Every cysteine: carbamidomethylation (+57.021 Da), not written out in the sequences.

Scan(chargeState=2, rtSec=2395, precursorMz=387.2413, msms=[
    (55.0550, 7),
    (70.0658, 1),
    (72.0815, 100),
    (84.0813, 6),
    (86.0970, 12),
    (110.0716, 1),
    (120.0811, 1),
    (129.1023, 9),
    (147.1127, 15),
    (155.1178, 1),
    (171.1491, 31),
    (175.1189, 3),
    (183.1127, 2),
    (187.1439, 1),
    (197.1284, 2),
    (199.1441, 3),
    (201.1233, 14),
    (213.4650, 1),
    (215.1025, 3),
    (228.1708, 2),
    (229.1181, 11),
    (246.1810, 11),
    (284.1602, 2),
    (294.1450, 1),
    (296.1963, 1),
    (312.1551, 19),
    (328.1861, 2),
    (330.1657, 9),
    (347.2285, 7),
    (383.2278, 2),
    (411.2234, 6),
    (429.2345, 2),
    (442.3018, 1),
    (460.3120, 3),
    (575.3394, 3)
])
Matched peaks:
mz,ion
72.0815,imm. V
84.0813,imm. K-17
86.0970,imm. L/I
129.1023,y1-18
147.1127,y1
171.1491,a2
183.1127,int TV-18
199.1441,b2
201.1233,int TV
215.1025,int VD
228.1708,y2-18
229.1181,int DL
246.1810,y2
312.1551,int DLT-18
328.1861,int VDL
330.1657,int DLT
347.2285,y3
429.2345,int VDLT
442.3018,y4-18
460.3120,y4
575.3394,y5
Assignment: VVDLTVK
Probability: 0.99
Chemical formula: C35H64N8O11 | Monoisotopic mass: 772.4695 Da | Precursor mass error: -1.8 ppm | Cleavages seen: 5 of 6 | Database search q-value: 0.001 | Residues the ladder does not order: none

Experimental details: The sample comes from Saccharomyces cerevisiae. Protease for the digest: trypsin. What were the spectra measured on? Q Exactive HF.